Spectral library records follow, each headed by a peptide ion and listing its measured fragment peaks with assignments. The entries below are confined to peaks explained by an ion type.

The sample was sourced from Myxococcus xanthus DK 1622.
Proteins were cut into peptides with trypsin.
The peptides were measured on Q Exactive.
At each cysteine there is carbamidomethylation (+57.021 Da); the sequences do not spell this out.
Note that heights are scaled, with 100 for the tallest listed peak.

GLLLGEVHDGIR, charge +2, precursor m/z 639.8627
102.055,72% = imm(E);
110.072,35% = imm(H);
143.118,43% = a2;
171.113,52% = b2;
175.119,41% = y1;
284.197,79% = b3;
345.225,38% = y3;
441.723,14% = y8^2+;
498.268,33% = y9^2+;
554.809,14% = y10^2+;
597.310,27% = y5;
696.381,23% = y6;
825.424,11% = y7;
882.444,100% = y8;
995.524,42% = y9
Probability correct: 0.99

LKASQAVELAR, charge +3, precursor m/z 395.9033
84.045,21% = imm(E-H2O);
84.081,28% = imm(K-NH3);
86.097,100% = imm(L/I);
101.072,10% = imm(Q);
102.055,10% = imm(E);
112.087,5% = imm(R-NH3);
158.092,8% = y1-NH3;
175.119,48% = y1;
229.132,8% = y2-NH3;
242.186,5% = b2;
246.156,17% = y2;
287.135,6% = internal-ASQ;
358.173,6% = internal-ASQA;
359.240,25% = y3;
470.271,9% = y4-H2O;
488.283,56% = y4;
587.353,14% = y5;
599.349,10% = b6;
658.391,7% = y6
Probability correct: 0.98

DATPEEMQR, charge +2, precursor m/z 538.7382
84.045,18% = imm(E-H2O);
88.040,4% = a1;
101.072,9% = imm(Q);
102.056,14% = imm(E);
158.093,3% = y1-NH3;
159.076,43% = a2;
171.113,4% = internal-TP-CO;
173.092,3% = internal-AT;
175.119,18% = y1;
181.097,4% = internal-TP-H2O;
187.071,68% = b2;
199.108,15% = internal-TP;
227.103,14% = internal-PE;
260.126,6% = a3;
270.108,4% = b3-H2O;
288.119,15% = b3;
303.177,4% = y2;
356.147,5% = internal-PEE;
386.176,4% = y6-H2O^2+;
395.182,71% = y6^2+;
434.218,14% = y3;
436.700,12% = y7-H2O^2+;
445.704,8% = y7^2+;
487.185,3% = internal-PEEM;
563.261,31% = y4;
674.292,3% = y5-H2O;
692.303,32% = y5;
772.330,3% = y6-NH3;
789.356,100% = y6;
890.403,5% = y7
Probability correct: 0.99

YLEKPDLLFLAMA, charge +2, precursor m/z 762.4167
120.081,100% = imm(F);
136.076,22% = imm(Y);
185.129,7% = internal-LA;
203.085,24% = y2-H2O;
213.087,5% = internal-PD;
221.095,52% = y2;
233.165,11% = internal-LF-CO;
240.135,10% = internal-EK-H2O;
249.160,19% = a2;
258.145,7% = internal-EK;
261.160,14% = internal-LF;
277.155,11% = b2;
292.132,6% = y3;
326.171,12% = internal-PDL;
332.197,8% = internal-FLA;
406.197,7% = b3;
439.255,9% = internal-PDLL;
486.773,9% = b8^2+;
534.292,4% = b4;
560.309,14% = b9^2+;
586.320,10% = internal-PDLLF;
699.409,5% = internal-PDLLFL;
859.460,14% = b7;
972.539,60% = b8;
1119.609,71% = b9;
1232.692,8% = b10;
1303.729,13% = b11
Probability correct: 0.99

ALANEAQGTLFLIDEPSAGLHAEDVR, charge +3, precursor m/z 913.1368
244.092,18% = internal-NE;
256.165,15% = b3;
261.160,15% = internal-LF;
274.187,95% = y2;
315.130,28% = internal-ANE;
386.167,18% = internal-ANEA;
482.223,13% = b5-NH3;
499.250,18% = b5;
553.262,11% = b6-NH3;
570.291,9% = b6;
576.293,26% = y11^2+;
589.293,16% = y5;
726.355,26% = y6;
754.874,13% = y14^2+;
811.417,20% = y15^2+;
884.944,12% = y16^2+;
896.456,24% = y8;
941.480,11% = y17^2+;
967.484,9% = y9;
1020.513,14% = y19^2+;
1054.525,11% = y10;
1084.550,9% = y20^2+;
1151.580,100% = y11;
1262.617,12% = y12-H2O;
1280.625,30% = y12;
1395.648,58% = y13;
1508.735,34% = y14;
1621.816,15% = y15
Probability correct: 0.90